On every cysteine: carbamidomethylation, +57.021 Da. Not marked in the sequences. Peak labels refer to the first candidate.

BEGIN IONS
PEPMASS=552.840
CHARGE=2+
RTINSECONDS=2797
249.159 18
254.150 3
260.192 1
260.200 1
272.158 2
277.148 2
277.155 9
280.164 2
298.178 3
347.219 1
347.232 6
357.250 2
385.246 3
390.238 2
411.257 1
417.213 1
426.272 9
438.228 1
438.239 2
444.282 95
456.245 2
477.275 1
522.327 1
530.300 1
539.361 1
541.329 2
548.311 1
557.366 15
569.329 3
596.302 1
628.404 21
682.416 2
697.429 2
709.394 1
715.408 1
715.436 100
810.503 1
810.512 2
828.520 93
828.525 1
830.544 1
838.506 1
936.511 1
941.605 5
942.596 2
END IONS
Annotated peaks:
m/z 260.200: y2
m/z 347.232: y3
m/z 444.282: y4
m/z 557.366: y5
m/z 628.404: y6
m/z 715.436: y7
m/z 828.520: y8
m/z 941.605: y9
m/z 277.155: b2
m/z 390.238: b3
m/z 477.275: b4
m/z 548.311: b5
m/z 426.272: y4-18
m/z 539.361: y5-18
m/z 697.429: y7-18
m/z 810.512: y8-18
m/z 530.300: b5-18
m/z 249.159: a2
m/z 280.164: IPS-18 internal
m/z 298.178: IPS internal
m/z 385.246: LISA internal
Putative peptide: YLISAIPSLK (0.99)
Modified residues: none | Molecular formula: C53H89N11O14 | Calculated mass: 1103.6590 Da | Bonds covered: 8 of 9 | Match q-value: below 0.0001

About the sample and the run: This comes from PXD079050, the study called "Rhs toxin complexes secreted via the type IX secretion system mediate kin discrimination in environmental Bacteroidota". The sample under study is from Chryseobacterium nematophagum. Sample conditions: material: culture supernatant (secreted proteins); genotype: wild type; time: overnight culture; extract: TCA precipitation. The protease used was trypsin. Spectra from timsTOF HT.